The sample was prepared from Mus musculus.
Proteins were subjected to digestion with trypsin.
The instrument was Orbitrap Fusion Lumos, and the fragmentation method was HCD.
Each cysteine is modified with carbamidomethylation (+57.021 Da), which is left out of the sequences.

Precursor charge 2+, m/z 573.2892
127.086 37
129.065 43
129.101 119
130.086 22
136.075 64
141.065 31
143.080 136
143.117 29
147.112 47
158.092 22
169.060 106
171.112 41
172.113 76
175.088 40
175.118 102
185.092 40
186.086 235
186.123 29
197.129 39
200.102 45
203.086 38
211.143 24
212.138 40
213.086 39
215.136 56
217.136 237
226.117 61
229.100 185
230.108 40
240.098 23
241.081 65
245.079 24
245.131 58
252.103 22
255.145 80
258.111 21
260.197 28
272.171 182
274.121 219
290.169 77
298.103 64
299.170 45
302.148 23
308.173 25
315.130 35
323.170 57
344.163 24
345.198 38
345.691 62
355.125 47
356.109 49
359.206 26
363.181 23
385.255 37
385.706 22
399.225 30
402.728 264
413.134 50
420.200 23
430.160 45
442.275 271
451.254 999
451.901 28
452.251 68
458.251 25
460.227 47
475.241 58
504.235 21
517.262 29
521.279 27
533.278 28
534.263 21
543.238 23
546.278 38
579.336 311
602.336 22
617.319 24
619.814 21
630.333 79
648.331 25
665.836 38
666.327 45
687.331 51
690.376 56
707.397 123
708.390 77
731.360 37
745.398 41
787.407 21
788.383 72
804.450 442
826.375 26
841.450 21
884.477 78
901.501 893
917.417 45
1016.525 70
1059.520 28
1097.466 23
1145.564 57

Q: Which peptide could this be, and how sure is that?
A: EDPPQHGLPR (very high)

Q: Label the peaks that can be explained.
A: 451.254 = y8^2+ | 901.501 = y8 | 804.450 = y7 | 579.336 = y5 | 442.275 = y4 | 402.728 = y7^2+ | 272.171 = y2 | 707.397 = y6 | 175.118 = y1 | 255.145 = y2-17 | 630.333 = internal PPQHGL | 884.477 = y8-17 | 290.169 = y5^2+ | 1016.525 = y9 | 345.691 = y6-17^2+ | 226.117 = internal PQ | 323.170 = internal PPQ | 1145.564 = parent | 690.376 = y6-17 | 460.227 = internal PPQH | 171.112 = internal GL | 185.092 = internal DP-28 | 213.086 = internal DP | 385.255 = y3 | 143.117 = internal GL-28 | 308.173 = internal HGL | 211.143 = internal LP | 245.079 = b2 | 420.200 = internal PQHG | 158.092 = y1-17 | 787.407 = y7-17

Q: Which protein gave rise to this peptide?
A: Fatty acid synthase (Fasn, P19096), residues 1166 to 1175.

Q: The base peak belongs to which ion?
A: The signal at m/z 451.254 corresponds to y8^2+, namely the last 8 residues (PPQHGLPR), charge 2+.

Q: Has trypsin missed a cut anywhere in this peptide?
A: Zero.

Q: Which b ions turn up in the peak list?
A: b2.